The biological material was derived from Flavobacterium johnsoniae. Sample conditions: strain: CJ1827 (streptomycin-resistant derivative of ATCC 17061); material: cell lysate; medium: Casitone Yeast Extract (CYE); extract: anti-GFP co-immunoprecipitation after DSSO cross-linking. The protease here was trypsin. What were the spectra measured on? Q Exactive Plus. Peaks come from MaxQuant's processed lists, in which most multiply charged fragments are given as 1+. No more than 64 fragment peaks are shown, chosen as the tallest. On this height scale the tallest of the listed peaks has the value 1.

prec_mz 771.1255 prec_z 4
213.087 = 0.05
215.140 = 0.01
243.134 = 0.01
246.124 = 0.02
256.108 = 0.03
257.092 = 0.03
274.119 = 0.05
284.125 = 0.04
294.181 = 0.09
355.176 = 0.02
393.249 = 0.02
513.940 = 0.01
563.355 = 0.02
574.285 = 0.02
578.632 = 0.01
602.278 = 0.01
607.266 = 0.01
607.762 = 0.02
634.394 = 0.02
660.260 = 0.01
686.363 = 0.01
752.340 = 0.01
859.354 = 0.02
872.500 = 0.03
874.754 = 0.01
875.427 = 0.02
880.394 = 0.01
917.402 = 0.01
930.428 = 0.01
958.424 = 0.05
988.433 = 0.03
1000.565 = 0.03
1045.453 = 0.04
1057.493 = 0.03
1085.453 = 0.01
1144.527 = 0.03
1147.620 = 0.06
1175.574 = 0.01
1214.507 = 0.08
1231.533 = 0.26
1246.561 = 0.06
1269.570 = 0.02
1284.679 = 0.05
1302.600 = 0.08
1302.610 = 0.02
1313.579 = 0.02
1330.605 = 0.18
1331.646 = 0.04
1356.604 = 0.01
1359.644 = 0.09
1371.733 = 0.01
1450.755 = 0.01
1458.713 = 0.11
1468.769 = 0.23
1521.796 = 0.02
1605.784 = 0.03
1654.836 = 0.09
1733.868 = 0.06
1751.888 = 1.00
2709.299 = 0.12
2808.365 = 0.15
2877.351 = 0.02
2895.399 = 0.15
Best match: WSVSGDREDAAGVPDAPSHFQHTAGLVFK
Estimated probability: 0.99
Also possible: none
Modifications: none
Calculated monoisotopic mass: 3080.4740 Da
Precursor error: -0.4 ppm
Explained intensity: 78%
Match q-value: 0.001
From protein: Cell envelope biogenesis protein OmpA (BKM63_04650, A0A1J7CPQ2)
Taxon: Flavobacterium johnsoniae
Precursor neutral mass: 3080.473 Da
Peak labels:
- 294.18: y2
- 393.25: y3
- 563.36: y5
- 634.39: y6
- 872.50: y8
- 1000.57: y9
- 1147.62: y10
- 1284.68: y11
- 686.36: y12^2+
- 1468.77: y13
- 513.94: y14^3+
- 1654.84: y15
- 1751.89: y16
- 874.75: y25^3+
- 2709.30: y26
- 2808.37: y27
- 2895.40: y28
- 274.12: b2
- 917.40: b8
- 1231.53: b12
- 1330.61: b13
- 1450.76: y13-H2O
- 1521.80: y14-H2O
- 1733.87: y16-H2O
- 256.11: b2-H2O
- 355.18: b3-H2O
- 1085.45: b10-H2O
- 1214.51: b12-NH3
- 607.27: b12-H2O^2+
- 607.76: b12-NH3^2+
- 1313.58: b13-NH3
- 246.12: a2
- 1302.61: a13
- 213.09: internal-PD
- 284.13: internal-PDA